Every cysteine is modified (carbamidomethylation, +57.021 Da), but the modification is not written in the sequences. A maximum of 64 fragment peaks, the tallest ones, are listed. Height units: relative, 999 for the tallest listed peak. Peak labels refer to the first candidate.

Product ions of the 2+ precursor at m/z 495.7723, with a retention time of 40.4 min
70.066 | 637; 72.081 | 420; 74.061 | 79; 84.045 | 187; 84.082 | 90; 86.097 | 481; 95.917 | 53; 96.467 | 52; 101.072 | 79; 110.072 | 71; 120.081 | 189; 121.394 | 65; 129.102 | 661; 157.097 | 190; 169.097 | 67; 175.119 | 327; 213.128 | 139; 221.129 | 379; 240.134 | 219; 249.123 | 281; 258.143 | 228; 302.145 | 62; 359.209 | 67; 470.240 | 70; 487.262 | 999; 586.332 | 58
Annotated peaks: Imm-P 70.066, Imm-V 72.081, Imm-T 74.061, Imm-F 120.081, a_2 129.102, b_2 157.097, int. PA 169.097, y_1 175.119, int. TF-CO 221.129, b_3-H2O 240.134, int. TF 249.123, b_3 258.143, y_3-NH3 302.145, y_5-NH3 470.240, y_5 487.262, y_6 586.332
Rank 1: GVTFVPASGR
Conf.: confident, 99%
PTMs: none; Monoisotopic mass: 989.5294 Da; Precursor mass error: +0.6 ppm; Matched intensity: 79%; Cleavages seen: 5 of 9; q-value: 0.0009

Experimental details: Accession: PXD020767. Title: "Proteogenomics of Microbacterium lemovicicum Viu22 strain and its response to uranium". This sample is of Microbacterium sp. LEw-1055 origin. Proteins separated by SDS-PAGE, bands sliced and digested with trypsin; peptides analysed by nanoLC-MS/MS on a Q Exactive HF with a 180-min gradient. Sample details: strain: Viu22. Proteins were cut into peptides with trypsin. MS/MS acquired on Q Exactive HF.